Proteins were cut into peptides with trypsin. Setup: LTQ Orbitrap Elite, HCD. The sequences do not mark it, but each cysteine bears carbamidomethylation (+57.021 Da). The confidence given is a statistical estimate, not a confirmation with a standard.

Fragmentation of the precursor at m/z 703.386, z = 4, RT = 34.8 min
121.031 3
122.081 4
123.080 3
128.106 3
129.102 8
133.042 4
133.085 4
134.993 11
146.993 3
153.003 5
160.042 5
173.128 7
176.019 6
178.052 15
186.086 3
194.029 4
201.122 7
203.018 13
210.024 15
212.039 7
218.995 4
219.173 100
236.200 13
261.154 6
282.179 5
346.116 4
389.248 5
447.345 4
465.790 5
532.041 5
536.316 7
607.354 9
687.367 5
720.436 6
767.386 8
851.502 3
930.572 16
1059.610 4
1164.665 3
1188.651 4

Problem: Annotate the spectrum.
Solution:
261.154  y3 +GGK
389.248  y4 +K
536.316  y5 +F
607.354  y6 +A
720.436  y7 +L
930.572  y9 +PL
465.790  y9^2
1059.610  y10 +E
1188.651  y11 +E
687.367  y13^2 +GQ
767.386  y14^2 +C
201.122  b2 +VT
851.502  b7
1164.665  b10 +LEA
129.102  y1-H2O
282.179  b3-H2O
173.128  a2
346.116  internal CGQ
133.042  immonium C(cam)

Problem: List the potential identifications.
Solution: VTVLKYFLEALCGQEEPLLAFKGGK (prob. 0.99)

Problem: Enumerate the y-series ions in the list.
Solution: y3, y4, y5, y6, y7, y9, y10, y11, y13 and y14.

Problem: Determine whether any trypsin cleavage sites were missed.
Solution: It contains 2, located after K5 and K22.

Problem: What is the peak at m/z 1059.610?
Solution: The peak at m/z 1059.610 is y10: the last 10 residues (EPLLAFKGGK), charge 1+.